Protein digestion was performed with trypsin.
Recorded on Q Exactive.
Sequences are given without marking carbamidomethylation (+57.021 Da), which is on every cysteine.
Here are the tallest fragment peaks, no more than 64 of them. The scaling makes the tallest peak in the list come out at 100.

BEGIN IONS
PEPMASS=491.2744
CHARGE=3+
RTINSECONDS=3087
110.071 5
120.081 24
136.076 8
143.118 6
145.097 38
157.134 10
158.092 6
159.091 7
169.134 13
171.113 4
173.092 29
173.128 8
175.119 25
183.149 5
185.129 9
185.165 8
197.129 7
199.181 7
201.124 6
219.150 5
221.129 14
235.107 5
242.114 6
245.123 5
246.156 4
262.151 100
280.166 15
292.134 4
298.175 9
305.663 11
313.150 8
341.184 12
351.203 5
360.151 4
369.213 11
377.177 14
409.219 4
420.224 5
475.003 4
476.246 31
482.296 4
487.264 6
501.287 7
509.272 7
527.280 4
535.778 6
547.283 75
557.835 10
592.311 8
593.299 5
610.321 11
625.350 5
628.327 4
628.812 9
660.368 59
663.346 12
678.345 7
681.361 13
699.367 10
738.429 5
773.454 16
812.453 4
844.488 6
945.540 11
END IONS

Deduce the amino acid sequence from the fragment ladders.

The precursor at m/z 491.2744 with charge 3+ has a neutral mass of 1470.801 Da.

y series, reading in from the C-terminus, initial value water plus a proton (19.018):
y1 175.119: +156.101 = R
y2 262.151: +87.032 = S
y3 377.177: +115.026 = D
y4 476.246: +99.069 = V
y5 547.283: +71.037 = A
y6 660.368: +113.085 = L/I
y7 773.454: +113.086 = L/I
y8 844.488: +71.034 = A
y9 945.540: +101.052 = T
MH+ - last y ion: 526.27 = a gap, not read here

Stepping through the b ions from the N-terminus, beginning from a proton (1.007):
b2 173.092: +172.085 = possibly A + T
b? 527.280: +354.188 = a gap, not read here
b? 628.327: +101.047 = T
b? 699.367: +71.040 = A
b? 812.453: +113.086 = L/I

The steps fix [gap 172.085][gap 354.188]TALLAVDSR, where a mass stands for residues that they leave open. Mass does not tell L from I, so L stands for either.

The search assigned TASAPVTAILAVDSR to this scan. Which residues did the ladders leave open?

TA weighs 172.085, for the gap of 172.085.
SAPV weighs 354.190, for the gap of 354.188.
Calculated mass 1470.804 Da; observed 1470.801 Da.

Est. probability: 99%
What each peak is:
y1	175.119
y2	262.151
y3	377.177
y4	476.246
y5	547.283
y6	660.368
y7	773.454
y8	844.488
y9	945.540
b2	173.092
b6	527.280
b7	628.327
b8	699.367
b9	812.453
y1-NH3	158.092
y2-NH3	245.123
y3-NH3	360.151
b3-H2O	242.114
b4-H2O	313.150
b6-H2O	509.272
b7-H2O	610.321
b8-H2O	681.361
a2	145.097
int AV-CO	143.118
int AI-CO	157.134
int PV-CO	169.134
int AV	171.113
int VT-CO	173.128
int AI	185.129
int PV	197.129
int VT	201.124
int PVT-H2O	280.166
int PVT	298.175
int APVT	369.213
int PVTAI	482.296